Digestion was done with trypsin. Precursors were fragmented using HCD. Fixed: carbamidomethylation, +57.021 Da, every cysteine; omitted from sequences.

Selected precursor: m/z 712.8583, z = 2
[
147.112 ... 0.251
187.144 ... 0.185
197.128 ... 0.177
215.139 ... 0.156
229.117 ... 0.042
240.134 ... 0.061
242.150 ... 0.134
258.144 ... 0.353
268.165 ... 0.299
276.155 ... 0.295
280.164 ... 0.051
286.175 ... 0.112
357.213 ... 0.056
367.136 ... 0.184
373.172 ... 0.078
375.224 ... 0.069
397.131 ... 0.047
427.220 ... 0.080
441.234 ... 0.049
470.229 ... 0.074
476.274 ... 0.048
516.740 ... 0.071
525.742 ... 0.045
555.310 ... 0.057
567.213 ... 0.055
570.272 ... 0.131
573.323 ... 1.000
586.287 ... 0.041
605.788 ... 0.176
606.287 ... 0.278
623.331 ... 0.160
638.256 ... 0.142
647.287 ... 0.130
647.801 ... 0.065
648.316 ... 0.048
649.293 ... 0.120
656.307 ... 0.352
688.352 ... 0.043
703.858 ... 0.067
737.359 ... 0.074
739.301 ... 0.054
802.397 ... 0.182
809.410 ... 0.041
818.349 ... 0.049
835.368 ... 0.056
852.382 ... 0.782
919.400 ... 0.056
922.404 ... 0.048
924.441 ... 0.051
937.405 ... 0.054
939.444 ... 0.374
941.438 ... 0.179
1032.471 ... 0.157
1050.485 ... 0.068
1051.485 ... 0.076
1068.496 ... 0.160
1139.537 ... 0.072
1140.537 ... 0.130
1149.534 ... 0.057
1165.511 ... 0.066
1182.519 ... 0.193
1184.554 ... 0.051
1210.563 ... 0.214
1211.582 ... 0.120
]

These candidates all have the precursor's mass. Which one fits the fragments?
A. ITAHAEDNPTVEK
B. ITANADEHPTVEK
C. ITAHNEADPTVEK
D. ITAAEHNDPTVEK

Best fit: D
The number of matched b and y ions is 17 for A, 17 for B, 18 for C and 22 for D.

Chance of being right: 0.90
Labelled peaks:
- 147.112: y1
- 276.155: y2
- 375.224: y3
- 476.274: y4
- 573.323: y5
- 688.352: y6
- 802.397: y7
- 939.444: y8
- 470.229: y8 2+
- 1068.496: y9
- 1139.537: y10
- 570.272: y10 2+
- 1210.563: y11
- 605.788: y11 2+
- 656.307: y12 2+
- 215.139: b2
- 286.175: b3
- 357.213: b4
- 737.359: b7
- 852.382: b8
- 1050.485: b10
- 525.742: b10 2+
- 258.144: y2-H2O
- 555.310: y5-H2O
- 647.801: y12-NH3 2+
- 197.128: b2-H2O
- 268.165: b3-H2O
- 835.368: b8-NH3
- 1032.471: b10-H2O
- 516.740: b10-H2O 2+
- 187.144: a2
- 703.858: prec-H2O 2+
- 229.117: internal VE
- 367.136: internal HND
- 373.172: internal TAAE
- 427.220: internal PTVE
- 1051.485: b10 iso1